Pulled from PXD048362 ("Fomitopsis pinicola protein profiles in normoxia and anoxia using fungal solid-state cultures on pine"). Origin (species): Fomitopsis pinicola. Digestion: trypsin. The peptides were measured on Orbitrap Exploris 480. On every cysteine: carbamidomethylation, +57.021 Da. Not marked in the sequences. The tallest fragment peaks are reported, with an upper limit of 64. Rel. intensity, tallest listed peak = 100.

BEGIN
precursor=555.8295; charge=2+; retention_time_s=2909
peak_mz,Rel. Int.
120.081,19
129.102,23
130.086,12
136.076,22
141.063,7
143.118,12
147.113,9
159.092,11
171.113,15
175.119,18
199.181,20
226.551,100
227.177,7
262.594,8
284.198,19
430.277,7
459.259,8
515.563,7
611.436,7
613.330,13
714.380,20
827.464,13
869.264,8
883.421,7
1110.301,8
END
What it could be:
#1 GILLTGPPGTGK: very high, 99%
Mods: none
Theoretical neutral mass: 1109.6445 Da
Error: -0.0 ppm
Intensity explained: 36%
Backbone bonds with an ion: 6 of 11
Neutral mass: 1109.644 Da
Residues whose order the peaks leave open: G1-I2, G6-P7, P8-G11
Fragment assignments: {"y1": 147.113, "y5": 459.259, "y7": 613.330, "y8": 714.380, "y9": 827.464, "b2": 171.113, "b3": 284.198, "y1-H2O": 129.102, "y1-NH3": 130.086, "a2": 143.118}